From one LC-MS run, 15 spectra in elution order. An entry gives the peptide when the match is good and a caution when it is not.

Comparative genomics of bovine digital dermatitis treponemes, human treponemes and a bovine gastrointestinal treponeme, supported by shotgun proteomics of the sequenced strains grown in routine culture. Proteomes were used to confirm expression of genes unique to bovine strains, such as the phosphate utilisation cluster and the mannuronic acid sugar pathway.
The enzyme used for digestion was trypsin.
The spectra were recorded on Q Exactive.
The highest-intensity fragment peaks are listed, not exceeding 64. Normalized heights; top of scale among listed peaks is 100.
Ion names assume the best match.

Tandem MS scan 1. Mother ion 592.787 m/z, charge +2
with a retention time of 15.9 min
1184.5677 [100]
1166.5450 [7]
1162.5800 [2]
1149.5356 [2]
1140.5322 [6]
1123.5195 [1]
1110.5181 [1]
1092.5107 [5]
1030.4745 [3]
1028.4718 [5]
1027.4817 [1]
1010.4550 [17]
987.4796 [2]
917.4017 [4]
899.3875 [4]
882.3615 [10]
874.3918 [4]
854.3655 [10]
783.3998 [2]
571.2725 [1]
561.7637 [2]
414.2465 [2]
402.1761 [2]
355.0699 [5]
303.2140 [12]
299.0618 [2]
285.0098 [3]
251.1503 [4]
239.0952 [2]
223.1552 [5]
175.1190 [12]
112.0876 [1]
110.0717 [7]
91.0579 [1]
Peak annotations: 175.12 is y1, 303.21 is y2, 783.40 is y6, 251.15 is b2, 402.18 is b3, 882.36 is b7, 1010.46 is b8, 414.25 is y3-H2O, 917.40 is y7-NH3, 1030.47 is y8-NH3, 223.16 is a2, 854.37 is a7, 1184.57 is parent, 110.07 is imm H, 112.09 is imm R-NH3
Putative peptide: HLEYTSEKR plus a sodium ion in place of a proton (+21.982 Da), site not determined (prob. 90%)
Precursor neutral mass: 1183.559 Da

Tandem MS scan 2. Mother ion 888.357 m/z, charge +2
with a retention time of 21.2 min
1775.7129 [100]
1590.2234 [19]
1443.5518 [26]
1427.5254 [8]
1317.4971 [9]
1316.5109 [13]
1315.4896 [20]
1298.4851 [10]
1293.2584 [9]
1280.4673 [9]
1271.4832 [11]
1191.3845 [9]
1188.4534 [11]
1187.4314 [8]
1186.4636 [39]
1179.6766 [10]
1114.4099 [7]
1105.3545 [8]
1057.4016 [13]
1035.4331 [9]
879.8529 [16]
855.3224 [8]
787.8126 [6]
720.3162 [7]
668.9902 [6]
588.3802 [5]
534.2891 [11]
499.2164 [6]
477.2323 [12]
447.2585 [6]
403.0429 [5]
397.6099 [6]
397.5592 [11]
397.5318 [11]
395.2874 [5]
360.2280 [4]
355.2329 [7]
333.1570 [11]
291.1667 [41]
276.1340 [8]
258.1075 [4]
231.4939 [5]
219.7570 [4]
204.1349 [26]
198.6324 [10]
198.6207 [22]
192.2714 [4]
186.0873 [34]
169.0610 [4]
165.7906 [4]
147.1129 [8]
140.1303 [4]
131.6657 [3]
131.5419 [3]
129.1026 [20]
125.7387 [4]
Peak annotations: 147.11 is y1, 204.13 is y2, 291.17 is y3, 477.23 is y5, 720.32 is y7, 1035.43 is y10, 1186.46 is y11, 1315.49 is y12, 1443.55 is y13, 186.09 is b2, 333.16 is b3, 855.32 is b7, 129.10 is y1-H2O, 1298.49 is y12-NH3, 169.06 is b2-NH3, 879.85 is parent-NH3(2+), 1775.71 is parent
Putative peptide: ANFQEENSNNEGESGK with a sodium ion in place of a proton (+21.982 Da); the site is not settled (prob. 90%)
Precursor neutral mass: 1774.699 Da

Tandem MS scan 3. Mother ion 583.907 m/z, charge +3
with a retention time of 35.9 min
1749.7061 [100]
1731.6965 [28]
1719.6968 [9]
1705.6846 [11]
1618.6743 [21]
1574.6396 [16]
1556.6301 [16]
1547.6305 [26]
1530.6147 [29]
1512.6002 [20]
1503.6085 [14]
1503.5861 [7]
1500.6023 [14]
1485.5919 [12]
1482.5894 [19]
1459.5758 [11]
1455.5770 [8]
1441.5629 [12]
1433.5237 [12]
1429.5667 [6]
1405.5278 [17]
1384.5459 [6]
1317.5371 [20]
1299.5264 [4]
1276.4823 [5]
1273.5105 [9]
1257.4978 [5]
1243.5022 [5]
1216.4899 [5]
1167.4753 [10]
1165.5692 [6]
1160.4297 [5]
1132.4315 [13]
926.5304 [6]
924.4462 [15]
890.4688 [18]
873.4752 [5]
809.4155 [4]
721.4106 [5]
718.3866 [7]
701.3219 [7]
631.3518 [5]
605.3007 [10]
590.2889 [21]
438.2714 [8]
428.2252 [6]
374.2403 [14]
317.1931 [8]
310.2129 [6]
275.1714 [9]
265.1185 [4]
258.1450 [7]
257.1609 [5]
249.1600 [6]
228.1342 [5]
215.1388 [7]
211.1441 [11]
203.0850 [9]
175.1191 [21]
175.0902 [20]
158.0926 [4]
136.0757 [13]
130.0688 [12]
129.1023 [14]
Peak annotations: 175.12 is y1, 317.19 is y3, 590.29 is y6, 1216.49 is y12, 1317.54 is y13, 1547.63 is y15, 1618.67 is y16, 203.09 is b2, 1160.43 is b11, 1433.52 is b14, 158.09 is y1-NH3, 428.23 is y4-H2O, 1299.53 is y13-H2O, 1429.57 is y14-NH3, 1530.61 is y15-NH3, 175.09 is a2, 1132.43 is a11, 1405.53 is a14, 1749.71 is parent
Putative peptide: MATETGFAPSEGSEAAR and a calcium ion in place of two protons (+37.947 Da), position not fixed by the fragments (prob. 40%); other (prob. 60%)
Precursor neutral mass: 1748.699 Da

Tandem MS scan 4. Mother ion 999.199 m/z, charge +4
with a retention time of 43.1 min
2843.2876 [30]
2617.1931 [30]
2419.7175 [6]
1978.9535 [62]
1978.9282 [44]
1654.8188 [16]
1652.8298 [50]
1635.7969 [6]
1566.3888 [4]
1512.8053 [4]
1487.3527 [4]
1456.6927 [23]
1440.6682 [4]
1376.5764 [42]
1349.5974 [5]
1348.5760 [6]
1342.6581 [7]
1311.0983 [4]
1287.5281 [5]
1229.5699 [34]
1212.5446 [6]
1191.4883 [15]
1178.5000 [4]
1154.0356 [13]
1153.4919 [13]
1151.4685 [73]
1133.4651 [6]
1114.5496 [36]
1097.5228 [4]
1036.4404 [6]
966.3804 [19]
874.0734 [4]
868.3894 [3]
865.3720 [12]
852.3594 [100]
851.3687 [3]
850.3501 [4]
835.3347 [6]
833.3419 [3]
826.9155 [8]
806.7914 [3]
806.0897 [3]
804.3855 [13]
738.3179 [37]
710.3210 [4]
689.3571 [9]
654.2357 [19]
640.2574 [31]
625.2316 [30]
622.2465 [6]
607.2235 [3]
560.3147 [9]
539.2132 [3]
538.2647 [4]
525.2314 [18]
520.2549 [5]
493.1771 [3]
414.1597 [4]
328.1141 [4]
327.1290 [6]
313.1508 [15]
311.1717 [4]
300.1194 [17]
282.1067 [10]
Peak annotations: 560.31 is y5, 689.36 is y6, 804.39 is y7, 1114.55 is y10, 1229.57 is y11, 1342.66 is y12, 1456.69 is y13, 1652.83 is y15, 826.92 is y15(2+), 1978.95 is y18, 2843.29 is y27, 625.23 is b7, 738.32 is b8, 852.36 is b9, 1036.44 is b11, 1151.47 is b12, 1376.58 is b15, 1097.52 is y10-NH3, 1212.54 is y11-NH3, 1635.80 is y15-NH3, 493.18 is b6-H2O, 607.22 is b7-H2O, 835.33 is b9-NH3, 1133.47 is b12-H2O, 1287.53 is b14-H2O, 710.32 is a8, 282.11 is int. PSD-H2O, 300.12 is int. PSD, 311.17 is int. PVN, 313.15 is int. PNT, 327.13 is int. DPN, 328.11 is int. PDD, 414.16 is int. NPSD, 525.23 is int. PNTPD, 538.26 is int. PGAPNT, 539.21 is int. PDDPN, 640.26 is int. PNTPDD, 654.24 is int. PDDPND
Putative peptide: HGN(deam)GGSNINPSDPGAPNTPDDPNDPVNIDNPVDENGNKK (prob. 75%); HGNGGSN(deam)INPSDPGAPNTPDDPNDPVNIDNPVDENGNKK (prob. 5%); other (prob. 20%)
Precursor neutral mass: 3992.767 Da

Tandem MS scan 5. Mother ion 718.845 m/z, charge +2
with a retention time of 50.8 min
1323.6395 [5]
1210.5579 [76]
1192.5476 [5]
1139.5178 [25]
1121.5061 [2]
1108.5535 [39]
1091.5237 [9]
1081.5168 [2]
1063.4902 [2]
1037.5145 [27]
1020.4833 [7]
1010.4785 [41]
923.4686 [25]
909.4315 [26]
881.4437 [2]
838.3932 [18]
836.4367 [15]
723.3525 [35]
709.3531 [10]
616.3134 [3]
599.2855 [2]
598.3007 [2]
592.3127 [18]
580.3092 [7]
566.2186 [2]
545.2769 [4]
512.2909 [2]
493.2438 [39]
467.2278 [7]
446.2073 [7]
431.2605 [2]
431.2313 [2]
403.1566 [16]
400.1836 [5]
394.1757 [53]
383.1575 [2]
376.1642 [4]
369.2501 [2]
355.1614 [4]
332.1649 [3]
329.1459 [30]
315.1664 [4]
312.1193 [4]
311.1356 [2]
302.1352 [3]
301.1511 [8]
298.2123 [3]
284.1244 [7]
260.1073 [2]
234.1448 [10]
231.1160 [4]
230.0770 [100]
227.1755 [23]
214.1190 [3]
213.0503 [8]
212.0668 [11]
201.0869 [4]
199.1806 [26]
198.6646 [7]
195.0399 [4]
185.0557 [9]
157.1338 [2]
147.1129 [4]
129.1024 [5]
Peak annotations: 147.11 is y1, 234.14 is y2, 394.18 is y3, 493.24 is y4, 592.31 is y5, 723.35 is y6, 836.44 is y7, 923.47 is y8, 1037.51 is y9, 1108.55 is y10, 230.08 is b2, 329.15 is b3, 400.18 is b4, 129.10 is y1-H2O, 376.16 is y3-H2O, 1020.48 is y9-NH3, 1091.52 is y10-NH3, 212.07 is b2-H2O, 213.05 is b2-NH3, 311.14 is b3-H2O, 312.12 is b3-NH3, 383.16 is b4-NH3, 301.15 is a3, 231.12 is int. MV, 260.11 is int. VC(cam), 315.17 is int. NSL, 332.16 is int. SLM, 431.23 is int. SLMV, 446.21 is int. NSLM
Putative peptide: NN(deam)VANSLMVVC(cam)SK (prob. 75%); N(deam)NVANSLMVVC(cam)SK (prob. 20%)
Precursor neutral mass: 1435.675 Da

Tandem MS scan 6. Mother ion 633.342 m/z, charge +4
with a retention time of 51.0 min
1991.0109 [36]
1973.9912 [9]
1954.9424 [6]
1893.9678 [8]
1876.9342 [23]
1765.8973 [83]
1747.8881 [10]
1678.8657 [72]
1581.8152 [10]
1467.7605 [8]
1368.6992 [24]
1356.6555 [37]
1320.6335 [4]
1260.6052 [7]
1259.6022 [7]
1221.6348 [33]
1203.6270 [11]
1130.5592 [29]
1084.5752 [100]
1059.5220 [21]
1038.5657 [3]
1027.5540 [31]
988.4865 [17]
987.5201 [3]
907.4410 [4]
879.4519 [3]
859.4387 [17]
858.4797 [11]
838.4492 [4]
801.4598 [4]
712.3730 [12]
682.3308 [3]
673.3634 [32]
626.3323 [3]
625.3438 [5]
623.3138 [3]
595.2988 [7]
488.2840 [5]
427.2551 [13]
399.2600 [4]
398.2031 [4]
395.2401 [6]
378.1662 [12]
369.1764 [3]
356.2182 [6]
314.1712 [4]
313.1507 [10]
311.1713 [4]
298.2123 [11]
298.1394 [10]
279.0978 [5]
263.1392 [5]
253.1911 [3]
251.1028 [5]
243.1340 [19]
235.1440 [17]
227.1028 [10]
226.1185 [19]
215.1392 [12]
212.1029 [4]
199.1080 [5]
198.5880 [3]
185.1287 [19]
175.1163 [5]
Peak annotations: 175.12 is y1, 673.36 is y7, 858.48 is y8, 987.52 is y9, 1084.58 is y10, 1221.63 is y11, 1368.70 is y12, 1467.76 is y13, 1581.82 is y14, 1678.87 is y15, 1765.90 is y16, 1893.97 is y17, 1991.01 is y18, 185.13 is b2, 298.21 is b3, 427.26 is b4, 1203.63 is y11-H2O, 1747.89 is y16-H2O, 1876.93 is y17-NH3, 1973.99 is y18-NH3, 399.26 is a4, 199.11 is int. PE-CO, 212.10 is int. PN, 215.14 is int. LE-CO, 226.12 is int. PQ, 227.10 is int. PE, 243.13 is int. LE, 311.17 is int. PNV, 313.15 is int. PQS, 356.22 is int. ILE, 398.20 is int. SPNV, 595.30 is int. PNVFH, 623.31 is int. PQSPNV
Putative peptide: AILELPQSPNVFHPEK(cam)PSAVGSR (prob. 70%); other (prob. 30%)
Precursor neutral mass: 2529.339 Da

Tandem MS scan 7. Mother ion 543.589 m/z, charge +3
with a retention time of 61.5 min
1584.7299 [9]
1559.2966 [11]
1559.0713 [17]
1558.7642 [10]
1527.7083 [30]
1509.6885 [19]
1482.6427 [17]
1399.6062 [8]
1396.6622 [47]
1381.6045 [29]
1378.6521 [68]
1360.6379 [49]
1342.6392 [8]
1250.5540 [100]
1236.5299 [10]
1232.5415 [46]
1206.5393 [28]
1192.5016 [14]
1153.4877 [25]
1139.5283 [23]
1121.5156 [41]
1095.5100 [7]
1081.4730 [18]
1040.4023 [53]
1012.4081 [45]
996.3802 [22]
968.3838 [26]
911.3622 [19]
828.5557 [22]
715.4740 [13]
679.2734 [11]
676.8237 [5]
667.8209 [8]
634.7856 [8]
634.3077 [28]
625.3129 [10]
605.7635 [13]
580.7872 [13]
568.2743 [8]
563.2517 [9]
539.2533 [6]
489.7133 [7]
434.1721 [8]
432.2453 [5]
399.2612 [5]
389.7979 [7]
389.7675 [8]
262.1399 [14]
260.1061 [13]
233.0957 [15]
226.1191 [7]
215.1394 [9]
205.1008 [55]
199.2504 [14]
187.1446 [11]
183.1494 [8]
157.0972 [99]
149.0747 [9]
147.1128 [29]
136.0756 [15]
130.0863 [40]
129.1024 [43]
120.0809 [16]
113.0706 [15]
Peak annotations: 147.11 is y1, 262.14 is y2, 1396.66 is y12, 1527.71 is y13, 233.10 is b2, 911.36 is b8, 1040.40 is b9, 1153.49 is b10, 1482.64 is b13, 129.10 is y1-H2O, 130.09 is y1-NH3, 1378.65 is y12-H2O, 1509.69 is y13-H2O, 1236.53 is b11-H2O, 205.10 is a2, 1012.41 is a9
Putative peptide: TMEGINLNELTLDK with a calcium ion in place of two protons (+37.947 Da); the site is not settled (prob. 90%)
Precursor neutral mass: 1627.745 Da

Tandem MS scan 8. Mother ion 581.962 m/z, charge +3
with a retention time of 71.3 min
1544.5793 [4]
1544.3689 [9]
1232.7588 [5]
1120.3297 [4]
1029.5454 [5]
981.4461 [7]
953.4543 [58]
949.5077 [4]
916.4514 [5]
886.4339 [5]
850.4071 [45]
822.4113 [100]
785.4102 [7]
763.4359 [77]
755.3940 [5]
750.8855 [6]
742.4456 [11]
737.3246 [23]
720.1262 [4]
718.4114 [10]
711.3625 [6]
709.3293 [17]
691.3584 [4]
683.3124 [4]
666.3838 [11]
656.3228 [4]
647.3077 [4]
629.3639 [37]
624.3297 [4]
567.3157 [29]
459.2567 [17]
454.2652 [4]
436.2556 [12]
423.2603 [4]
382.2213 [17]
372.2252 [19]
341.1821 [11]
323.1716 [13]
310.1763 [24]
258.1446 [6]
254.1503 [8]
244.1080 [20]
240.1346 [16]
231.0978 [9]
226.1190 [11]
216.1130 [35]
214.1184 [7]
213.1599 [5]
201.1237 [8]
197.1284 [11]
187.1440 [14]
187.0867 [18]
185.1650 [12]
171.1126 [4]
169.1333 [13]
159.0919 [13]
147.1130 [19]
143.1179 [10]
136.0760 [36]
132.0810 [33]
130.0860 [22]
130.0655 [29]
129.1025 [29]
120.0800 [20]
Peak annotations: 147.11 is y1, 310.18 is y2, 423.26 is y3, 567.32 is y5, 666.38 is y6, 763.44 is y7, 382.22 is y7(2+), 750.89 is y14(2+), 244.11 is b2, 737.32 is b7, 850.41 is b8, 981.45 is b9, 129.10 is y1-H2O, 130.09 is y1-NH3, 691.36 is y13-H2O(2+), 216.11 is a2, 709.33 is a7, 822.41 is a8, 953.45 is a9, 240.13 is int. GSI-H2O, 254.15 is int. PVG, 258.14 is int. GSI, 341.18 is int. PVGS, 454.27 is int. PVGSI, 136.08 is imm Y, 159.09 is imm W
Putative peptide: GWTEGLALMPVGSIYK with a sodium ion in place of a proton (+21.982 Da); the site is not settled (prob. 90%)
Precursor neutral mass: 1742.864 Da

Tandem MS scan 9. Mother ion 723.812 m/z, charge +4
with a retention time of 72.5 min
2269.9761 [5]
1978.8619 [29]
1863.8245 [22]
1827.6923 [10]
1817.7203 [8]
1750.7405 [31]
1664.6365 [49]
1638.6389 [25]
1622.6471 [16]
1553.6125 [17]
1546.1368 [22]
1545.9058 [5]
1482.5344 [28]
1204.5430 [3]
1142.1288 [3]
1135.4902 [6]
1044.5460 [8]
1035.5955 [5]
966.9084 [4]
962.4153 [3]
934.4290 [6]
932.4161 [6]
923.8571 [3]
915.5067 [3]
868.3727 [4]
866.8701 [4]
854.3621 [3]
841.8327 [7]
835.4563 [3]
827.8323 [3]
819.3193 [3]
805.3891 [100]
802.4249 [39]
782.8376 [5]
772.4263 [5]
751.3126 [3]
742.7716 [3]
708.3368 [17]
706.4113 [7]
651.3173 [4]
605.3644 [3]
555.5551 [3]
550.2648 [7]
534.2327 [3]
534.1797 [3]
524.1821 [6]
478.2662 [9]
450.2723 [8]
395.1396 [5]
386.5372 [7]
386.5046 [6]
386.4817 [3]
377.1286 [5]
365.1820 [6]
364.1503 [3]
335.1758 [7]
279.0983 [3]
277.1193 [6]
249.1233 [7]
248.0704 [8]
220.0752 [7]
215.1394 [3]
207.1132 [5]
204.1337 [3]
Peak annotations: none made
Putative peptide: not identified
Precursor neutral mass: 2891.219 Da

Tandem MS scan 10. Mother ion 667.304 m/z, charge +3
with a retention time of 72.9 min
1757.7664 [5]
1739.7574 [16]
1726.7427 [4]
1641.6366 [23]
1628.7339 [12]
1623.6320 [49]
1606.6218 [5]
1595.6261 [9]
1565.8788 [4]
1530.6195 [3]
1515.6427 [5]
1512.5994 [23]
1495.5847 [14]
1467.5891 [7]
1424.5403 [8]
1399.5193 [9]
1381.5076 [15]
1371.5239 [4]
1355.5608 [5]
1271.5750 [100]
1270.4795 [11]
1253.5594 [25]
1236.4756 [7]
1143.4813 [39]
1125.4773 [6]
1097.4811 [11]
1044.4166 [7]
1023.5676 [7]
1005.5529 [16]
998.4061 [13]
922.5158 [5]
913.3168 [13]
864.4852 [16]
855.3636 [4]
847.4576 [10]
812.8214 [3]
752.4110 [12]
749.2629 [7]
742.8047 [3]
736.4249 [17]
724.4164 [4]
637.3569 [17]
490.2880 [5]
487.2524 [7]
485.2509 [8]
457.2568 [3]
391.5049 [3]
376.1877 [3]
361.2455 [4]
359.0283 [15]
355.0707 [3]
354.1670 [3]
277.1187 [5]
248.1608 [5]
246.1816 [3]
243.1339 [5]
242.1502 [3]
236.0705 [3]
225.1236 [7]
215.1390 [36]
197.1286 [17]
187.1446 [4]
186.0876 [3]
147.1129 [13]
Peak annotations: 147.11 is y1, 246.18 is y2, 1271.58 is y11, 1515.64 is y13, 1628.73 is y14, 1757.77 is y15, 243.13 is b2, 1641.64 is b14, 1253.56 is y11-H2O, 1739.76 is y15-H2O, 225.12 is b2-H2O, 354.17 is b3-H2O, 1236.48 is b10-H2O, 1424.54 is b12-H2O, 1495.58 is b13-H2O, 1623.63 is b14-H2O, 215.14 is a2, 242.15 is int. QL
Putative peptide: EIELEDPFENMGAQLVK + a calcium ion in place of two protons (+37.947 Da) (site open) (prob. 40%); other (prob. 60%)
Precursor neutral mass: 1998.890 Da

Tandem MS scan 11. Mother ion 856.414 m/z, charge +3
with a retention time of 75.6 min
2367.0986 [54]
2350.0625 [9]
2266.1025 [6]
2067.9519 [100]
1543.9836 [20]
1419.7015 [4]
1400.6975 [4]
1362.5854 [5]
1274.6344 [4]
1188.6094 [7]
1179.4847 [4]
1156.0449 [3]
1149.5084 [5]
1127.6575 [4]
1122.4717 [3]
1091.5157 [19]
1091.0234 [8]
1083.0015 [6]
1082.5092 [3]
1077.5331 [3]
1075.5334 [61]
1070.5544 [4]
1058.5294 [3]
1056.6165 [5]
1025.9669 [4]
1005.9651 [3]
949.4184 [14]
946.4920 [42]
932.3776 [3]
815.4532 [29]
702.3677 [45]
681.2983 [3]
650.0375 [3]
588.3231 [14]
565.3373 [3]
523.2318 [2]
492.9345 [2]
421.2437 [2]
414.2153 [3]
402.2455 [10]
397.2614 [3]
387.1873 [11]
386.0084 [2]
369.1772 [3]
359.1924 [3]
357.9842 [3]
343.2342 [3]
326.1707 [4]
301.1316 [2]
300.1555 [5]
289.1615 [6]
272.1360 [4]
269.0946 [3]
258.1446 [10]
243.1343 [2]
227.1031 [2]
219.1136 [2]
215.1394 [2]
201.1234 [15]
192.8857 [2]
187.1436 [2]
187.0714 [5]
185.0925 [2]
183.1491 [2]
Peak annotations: 289.16 is y2, 402.25 is y3, 588.32 is y4, 702.37 is y5, 815.45 is y6, 946.49 is y7, 1075.53 is y8, 1188.61 is y9, 949.42 is y15(2+), 1005.97 is y16(2+), 2067.95 is y17, 1091.02 is y18(2+), 2367.10 is y20, 201.12 is b2, 258.14 is b3, 387.19 is b4, 1149.51 is b11, 272.14 is y2-NH3, 1400.70 is y11-H2O, 1025.97 is y17-NH3(2+), 1082.51 is y18-NH3(2+), 2350.06 is y20-NH3, 369.18 is b4-H2O, 1362.59 is b13-NH3, 359.19 is a4, 187.07 is int. GE, 187.14 is int. TI-CO, 215.14 is int. TI, 243.13 is int. EI, 300.16 is int. LGE, 301.13 is int. NW, 414.22 is int. INW, 1083.00 is y18-NH3(2+)+i, 1091.52 is y18(2+)+i
Putative peptide: SLGEIGINNNDETIEMINWINR with a sodium ion in place of a proton (+21.982 Da); the site is not settled (prob. 90%)
Precursor neutral mass: 2566.220 Da

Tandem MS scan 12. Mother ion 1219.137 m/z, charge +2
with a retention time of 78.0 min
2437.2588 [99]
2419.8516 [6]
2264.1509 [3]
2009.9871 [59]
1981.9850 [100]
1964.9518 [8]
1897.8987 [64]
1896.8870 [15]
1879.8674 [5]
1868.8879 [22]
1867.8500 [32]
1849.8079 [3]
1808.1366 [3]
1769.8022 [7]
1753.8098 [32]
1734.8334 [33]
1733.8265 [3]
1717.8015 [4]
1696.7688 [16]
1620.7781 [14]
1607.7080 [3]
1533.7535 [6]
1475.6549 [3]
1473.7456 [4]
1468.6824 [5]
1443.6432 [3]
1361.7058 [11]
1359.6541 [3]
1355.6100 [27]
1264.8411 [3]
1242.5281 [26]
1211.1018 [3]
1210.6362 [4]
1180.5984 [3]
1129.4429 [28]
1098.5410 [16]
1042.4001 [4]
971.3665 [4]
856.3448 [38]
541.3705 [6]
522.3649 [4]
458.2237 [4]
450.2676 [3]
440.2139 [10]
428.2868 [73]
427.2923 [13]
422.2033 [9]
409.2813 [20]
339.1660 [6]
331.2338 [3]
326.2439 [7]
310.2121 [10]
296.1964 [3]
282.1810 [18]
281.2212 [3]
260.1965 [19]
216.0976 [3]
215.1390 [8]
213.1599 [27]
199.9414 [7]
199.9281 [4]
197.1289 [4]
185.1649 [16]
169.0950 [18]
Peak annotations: 260.20 is y2, 331.23 is y3, 428.29 is y4, 541.37 is y5, 1533.75 is y14, 1620.78 is y15, 1734.83 is y16, 1897.90 is y17, 213.16 is b2, 326.24 is b3, 427.29 is b4, 1098.54 is b10, 1359.65 is b12, 1733.83 is b16, 1896.89 is b17, 2009.99 is b18, 1717.80 is y16-NH3, 409.28 is b4-H2O, 522.36 is b5-H2O, 1879.87 is b17-NH3, 185.16 is a2, 1981.99 is a18, 2437.26 is parent, 197.13 is int. LT-H2O, 215.14 is int. LT, 282.18 is int. LPA
Putative peptide: VLLTIYNSGDNFLSSSYLPALK plus a sodium ion in place of a proton (+21.982 Da), site not determined (prob. 90%)
Precursor neutral mass: 2436.259 Da

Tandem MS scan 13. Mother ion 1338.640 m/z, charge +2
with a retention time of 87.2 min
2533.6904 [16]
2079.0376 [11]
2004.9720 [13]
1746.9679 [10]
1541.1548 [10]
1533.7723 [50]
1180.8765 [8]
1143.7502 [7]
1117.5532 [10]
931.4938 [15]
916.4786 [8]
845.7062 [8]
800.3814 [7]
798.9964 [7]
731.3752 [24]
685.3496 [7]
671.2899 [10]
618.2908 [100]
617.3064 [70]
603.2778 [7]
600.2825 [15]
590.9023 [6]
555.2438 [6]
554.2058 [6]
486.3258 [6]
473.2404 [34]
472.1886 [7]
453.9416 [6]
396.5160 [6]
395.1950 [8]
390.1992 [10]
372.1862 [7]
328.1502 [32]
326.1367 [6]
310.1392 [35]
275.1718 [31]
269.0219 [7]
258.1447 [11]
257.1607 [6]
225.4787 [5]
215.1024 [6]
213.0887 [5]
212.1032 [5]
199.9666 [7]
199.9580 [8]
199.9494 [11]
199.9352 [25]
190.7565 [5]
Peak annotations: 275.17 is y2, 390.20 is y3, 618.29 is y5, 731.38 is y6, 931.49 is y8, 1533.77 is y13, 215.10 is b2, 671.29 is b6, 257.16 is y2-H2O, 258.14 is y2-NH3, 372.19 is y3-H2O, 326.14 is b3-H2O, 310.14 is int. EPT-H2O, 328.15 is int. EPT, 472.19 is int. PMN(deam)Q, 473.24 is int. PLFD, 603.28 is int. PNDLY
Putative peptide: VDEPTEPLFDPNDLYSLLPMN(deam)QK (prob. 90%)
Explained intensity: 55%
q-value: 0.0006
Precursor neutral mass: 2675.265 Da

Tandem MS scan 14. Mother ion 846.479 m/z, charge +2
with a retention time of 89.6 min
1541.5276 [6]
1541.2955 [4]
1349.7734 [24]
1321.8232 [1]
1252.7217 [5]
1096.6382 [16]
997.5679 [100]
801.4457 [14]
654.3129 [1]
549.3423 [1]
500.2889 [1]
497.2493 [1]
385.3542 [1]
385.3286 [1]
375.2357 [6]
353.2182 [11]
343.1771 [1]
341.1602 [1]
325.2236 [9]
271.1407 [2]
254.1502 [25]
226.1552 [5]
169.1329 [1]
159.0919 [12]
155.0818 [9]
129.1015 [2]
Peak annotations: 375.24 is y3, 801.45 is y7, 997.57 is y9, 1096.64 is y10, 1252.72 is y12, 1349.77 is y13, 343.18 is b2, 497.25 is b4, 129.10 is a1, 155.08 is int. PG, 254.15 is int. PGV, 341.16 is int. WPG, 353.22 is int. PGVV, 549.34 is int. PGVVPV, 159.09 is imm W
Putative peptide: (carb)-LWPGVVPVPITDSIR (prob. 90%)
Explained intensity: 88%
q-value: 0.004
Precursor neutral mass: 1690.943 Da

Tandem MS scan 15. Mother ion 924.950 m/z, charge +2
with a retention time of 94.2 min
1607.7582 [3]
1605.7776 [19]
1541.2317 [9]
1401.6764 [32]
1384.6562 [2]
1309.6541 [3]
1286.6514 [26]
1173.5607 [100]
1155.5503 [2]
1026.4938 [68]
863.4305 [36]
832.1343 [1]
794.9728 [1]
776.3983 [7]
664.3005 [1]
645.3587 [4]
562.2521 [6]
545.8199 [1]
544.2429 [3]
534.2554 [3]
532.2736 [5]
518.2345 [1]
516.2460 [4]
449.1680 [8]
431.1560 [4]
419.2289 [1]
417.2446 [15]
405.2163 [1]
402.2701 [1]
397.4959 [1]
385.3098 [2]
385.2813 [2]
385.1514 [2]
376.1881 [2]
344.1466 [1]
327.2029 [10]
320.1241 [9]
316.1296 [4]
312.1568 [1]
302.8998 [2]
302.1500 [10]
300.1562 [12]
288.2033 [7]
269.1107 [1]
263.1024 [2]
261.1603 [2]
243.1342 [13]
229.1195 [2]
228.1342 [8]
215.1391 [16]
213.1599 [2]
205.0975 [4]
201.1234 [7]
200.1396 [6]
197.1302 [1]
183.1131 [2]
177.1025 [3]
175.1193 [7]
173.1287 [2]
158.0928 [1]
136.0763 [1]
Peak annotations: 175.12 is y1, 288.20 is y2, 417.24 is y3, 532.27 is y4, 645.36 is y5, 776.40 is y6, 863.43 is y7, 1026.49 is y8, 1173.56 is y9, 1286.65 is y10, 1401.68 is y11, 1605.78 is y13, 243.13 is b2, 300.16 is b3, 562.25 is b5, 158.09 is y1-NH3, 1155.55 is y9-H2O, 1384.66 is y11-NH3, 544.24 is b5-H2O, 215.14 is a2, 534.26 is a5, 177.10 is int. GF-CO, 201.12 is int. DI-CO, 205.10 is int. GF, 229.12 is int. DI, 261.16 is int. IF, 263.10 is int. FD, 320.12 is int. GFD, 376.19 is int. FDI, 449.17 is int. EGFD, 136.08 is imm Y
Putative peptide: LEGFDIFYSMLDEIR selected as M+1 (prob. 99%)
Explained intensity: 82%
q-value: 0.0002
Precursor neutral mass: 1847.885 Da (M+1 peak)